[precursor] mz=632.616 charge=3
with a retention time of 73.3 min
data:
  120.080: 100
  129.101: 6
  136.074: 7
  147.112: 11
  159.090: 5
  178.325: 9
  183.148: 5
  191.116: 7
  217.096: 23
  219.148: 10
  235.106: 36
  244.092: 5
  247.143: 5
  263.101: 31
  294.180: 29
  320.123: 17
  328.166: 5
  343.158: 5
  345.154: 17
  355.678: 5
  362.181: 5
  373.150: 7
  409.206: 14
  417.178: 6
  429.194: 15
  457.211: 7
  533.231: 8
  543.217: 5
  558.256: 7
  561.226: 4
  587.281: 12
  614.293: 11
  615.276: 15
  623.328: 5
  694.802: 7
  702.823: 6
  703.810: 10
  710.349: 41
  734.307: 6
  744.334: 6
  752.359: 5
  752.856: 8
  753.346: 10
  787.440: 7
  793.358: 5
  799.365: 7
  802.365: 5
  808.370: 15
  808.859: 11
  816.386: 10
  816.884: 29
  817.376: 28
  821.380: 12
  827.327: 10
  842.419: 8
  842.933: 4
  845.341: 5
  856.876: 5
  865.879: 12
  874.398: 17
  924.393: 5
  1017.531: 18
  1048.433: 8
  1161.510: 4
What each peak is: 147.112: y1 +K; 294.180: y2 +F; 409.206: y3 +D; 710.349: y6 +PGF; 355.678: y6++; 1048.433: y9 +ANE[+23.9581]; 1161.510: y10 +L; 703.810: y13++ +SSA; 753.346: y14++ +V; 817.376: y16++ +GA; 263.101: b2 +FD; 320.123: b3 +G; 129.101: y1-H2O; 845.341: y7-H2O; 694.802: y13-H2O++; 744.334: y14-H2O++; 808.370: y16-H2O++; 808.859: y16-NH3++; 865.879: y17-H2O++; 373.150: b4-H2O; 235.106: a2; 244.092: DGA internal; 343.158: DGAV internal; 417.178: PGFD internal; 120.080: F immonium
Ranking: {"FDGAVSSALANEPGFDFK + an aluminium ion in place of three protons (+23.958 Da) (site open)": "highly likely"}
Measured neutral mass: 1894.826 Da

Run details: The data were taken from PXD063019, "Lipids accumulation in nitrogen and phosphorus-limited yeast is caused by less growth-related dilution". Species listed for the study: Yarrowia lipolytica and Rhodotorula toruloides. Sample details: strain: IFO0880; material: cells; method: label-free data-dependent acquisition, Orbitrap Fusion Lumos. The sample was digested using trypsin. Acquired with HCD fragmentation.